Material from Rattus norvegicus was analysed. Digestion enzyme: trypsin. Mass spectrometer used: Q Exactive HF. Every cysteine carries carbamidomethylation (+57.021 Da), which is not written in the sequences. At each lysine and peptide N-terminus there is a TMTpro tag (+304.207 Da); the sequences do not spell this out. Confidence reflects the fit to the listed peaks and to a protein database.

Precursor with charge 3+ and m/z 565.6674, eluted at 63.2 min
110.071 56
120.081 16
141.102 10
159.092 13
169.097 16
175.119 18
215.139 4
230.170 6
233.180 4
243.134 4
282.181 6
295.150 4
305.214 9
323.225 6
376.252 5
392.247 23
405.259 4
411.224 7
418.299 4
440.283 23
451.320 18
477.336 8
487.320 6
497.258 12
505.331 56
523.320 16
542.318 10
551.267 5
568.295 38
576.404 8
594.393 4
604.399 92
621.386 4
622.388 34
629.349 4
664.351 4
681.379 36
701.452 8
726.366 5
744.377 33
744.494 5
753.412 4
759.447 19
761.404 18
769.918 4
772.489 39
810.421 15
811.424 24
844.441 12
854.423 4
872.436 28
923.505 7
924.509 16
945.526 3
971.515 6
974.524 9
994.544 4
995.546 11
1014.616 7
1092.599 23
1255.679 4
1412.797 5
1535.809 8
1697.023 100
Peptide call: SIVPALEIANAHR, firm
Molecular formula: C69[13C]7H128N20[15N]2O21
Calculated mass: 1693.9800 Da
Intensity explained: 50%
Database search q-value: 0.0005
Measured neutral mass: 1693.980 Da
Termini: one end was not made by the enzyme
Residues the ladder does not order: N10-H12
Annotation:
110.071 56 H immonium
120.081 16 none
141.102 10 int. PA-CO
159.092 13 none
169.097 16 int. PA
175.119 18 y1
215.139 4 int. LE-CO
230.170 6 none
233.180 4 none
243.134 4 int. LE
282.181 6 int. PAL
295.150 4 y2-NH3
305.214 9 tag ion
323.225 6 none
376.252 5 none
392.247 23 b1
405.259 4 none
411.224 7 int. PALE
418.299 4 none
440.283 23 none
451.320 18 none
477.336 8 a2
487.320 6 b2-H2O
497.258 12 y4
505.331 56 b2
523.320 16 none
542.318 10 none
551.267 5 y5-NH3
568.295 38 y5
576.404 8 a3
594.393 4 none
604.399 92 b3
621.386 4 none
622.388 34 none
629.349 4 none
664.351 4 y6-NH3
681.379 36 y6
701.452 8 b4
726.366 5 none
744.377 33 none
744.494 5 a5
753.412 4 none
759.447 19 none
761.404 18 none
769.918 4 none
772.489 39 b5
810.421 15 y7
811.424 24 none
844.441 12 none
854.423 4 none
872.436 28 none
923.505 7 y8
924.509 16 none
945.526 3 none
971.515 6 none
974.524 9 none
994.544 4 y9
995.546 11 none
1014.616 7 b7
1092.599 23 none
1255.679 4 none
1412.797 5 none
1535.809 8 none
1697.023 100 none